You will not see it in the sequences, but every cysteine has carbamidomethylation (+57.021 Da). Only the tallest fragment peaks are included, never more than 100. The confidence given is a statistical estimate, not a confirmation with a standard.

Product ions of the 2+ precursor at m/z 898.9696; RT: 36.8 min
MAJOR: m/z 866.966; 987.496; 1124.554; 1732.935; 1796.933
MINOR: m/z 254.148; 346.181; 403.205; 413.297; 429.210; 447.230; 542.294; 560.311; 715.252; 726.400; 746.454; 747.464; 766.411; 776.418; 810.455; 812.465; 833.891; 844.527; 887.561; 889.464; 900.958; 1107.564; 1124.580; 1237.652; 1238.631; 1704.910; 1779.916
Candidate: M(ox)VVTLIHPIAMDDGLR (confidence 0.90)
Modifications: oxidation on M1 | Molecular formula: C78H133N21O23S2 | Share of listed intensity explained: 18% | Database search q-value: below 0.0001 | Source protein: Elongation factor Tu (tufA, P0A6N3) | Protein positions: 359-374 | Species: Escherichia coli
Annotation: 346.181 b_3, 447.230 b_4, 542.294 b_5-H2O, 560.311 b_5, 726.400 y_13++, 746.454 b_7-CH4SO, 810.455 b_7, 987.496 y_9, 1124.554 y_10, 1237.652 y_11

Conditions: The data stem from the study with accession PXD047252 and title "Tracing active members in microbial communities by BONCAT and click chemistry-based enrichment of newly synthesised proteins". Species in the dataset: Saccharomyces cerevisiae and Escherichia coli str. K-12 substr. W3110. Experimental condition: extract: newly synthesised protein eluate (amino acid-blocked streptavidin beads). Protease for the digest: trypsin. Data were collected on Bruker Daltonics timsTOF series.